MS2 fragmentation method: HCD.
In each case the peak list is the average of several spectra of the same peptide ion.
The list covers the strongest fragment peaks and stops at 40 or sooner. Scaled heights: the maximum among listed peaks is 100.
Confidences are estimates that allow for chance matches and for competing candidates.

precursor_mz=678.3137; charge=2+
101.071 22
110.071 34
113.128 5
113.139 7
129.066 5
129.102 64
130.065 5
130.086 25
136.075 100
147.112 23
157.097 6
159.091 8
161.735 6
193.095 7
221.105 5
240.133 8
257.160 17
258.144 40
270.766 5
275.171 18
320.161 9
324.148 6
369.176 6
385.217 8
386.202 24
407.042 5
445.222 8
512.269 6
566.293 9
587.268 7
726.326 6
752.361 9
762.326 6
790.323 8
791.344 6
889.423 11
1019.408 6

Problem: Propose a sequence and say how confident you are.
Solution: VGYM(ox)HWYQQK (98%)

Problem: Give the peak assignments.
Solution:
101.071 imm. Q
110.071 imm. H
129.102 a2
130.086 y1-NH3
136.075 imm. Y
147.112 y1
157.097 b2
159.091 imm. W
257.160 y2-H2O
258.144 y2-NH3
275.171 y2
320.161 b3
324.148 int. HW
385.217 y3-H2O
386.202 y3-NH3
445.222 y6++
566.293 y4
726.326 b6-CH4SO
752.361 y5
790.323 b6
889.423 y6